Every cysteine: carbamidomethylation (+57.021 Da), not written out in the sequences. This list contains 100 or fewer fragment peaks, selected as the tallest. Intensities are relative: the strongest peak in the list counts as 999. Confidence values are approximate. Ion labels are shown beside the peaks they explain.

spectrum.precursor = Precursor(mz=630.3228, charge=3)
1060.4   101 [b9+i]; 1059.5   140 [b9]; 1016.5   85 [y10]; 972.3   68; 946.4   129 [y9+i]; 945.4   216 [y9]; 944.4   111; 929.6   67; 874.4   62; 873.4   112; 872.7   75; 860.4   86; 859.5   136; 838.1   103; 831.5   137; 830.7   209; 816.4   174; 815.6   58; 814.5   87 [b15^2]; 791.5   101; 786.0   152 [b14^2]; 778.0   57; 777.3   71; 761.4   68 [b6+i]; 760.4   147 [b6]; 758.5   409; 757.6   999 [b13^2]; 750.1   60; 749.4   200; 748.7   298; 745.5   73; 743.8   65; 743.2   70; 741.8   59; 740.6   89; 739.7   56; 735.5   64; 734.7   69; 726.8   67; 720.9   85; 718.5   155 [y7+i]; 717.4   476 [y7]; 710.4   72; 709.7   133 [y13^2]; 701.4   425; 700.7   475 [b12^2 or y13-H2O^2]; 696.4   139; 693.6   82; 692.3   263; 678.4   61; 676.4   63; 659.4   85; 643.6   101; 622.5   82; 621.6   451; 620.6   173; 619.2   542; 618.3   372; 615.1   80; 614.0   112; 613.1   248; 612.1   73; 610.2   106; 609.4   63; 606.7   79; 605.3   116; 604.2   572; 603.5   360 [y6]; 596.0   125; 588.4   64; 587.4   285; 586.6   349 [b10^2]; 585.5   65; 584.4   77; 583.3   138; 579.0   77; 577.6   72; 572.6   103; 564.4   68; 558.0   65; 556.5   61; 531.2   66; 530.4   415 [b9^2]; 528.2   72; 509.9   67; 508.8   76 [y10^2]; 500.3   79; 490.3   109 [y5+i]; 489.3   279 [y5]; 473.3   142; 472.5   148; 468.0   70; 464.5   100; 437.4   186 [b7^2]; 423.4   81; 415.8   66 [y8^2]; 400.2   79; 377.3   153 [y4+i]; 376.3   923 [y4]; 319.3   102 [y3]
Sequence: KITECQLADLNNIGGSR - very high
PTMs: only the fixed ones
Formula: C77H133N25O28S
Mass error: -0.4 ppm
Explained intensity: 40%
Bonds covered: 11 of 16
Order not fixed by the main ion series: K1-E4, C5-Q6, S16-R17

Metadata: The sample originates from Magallana gigas. Enzyme used for proteolysis: trypsin. Fragment tolerance: 0.5 m/z.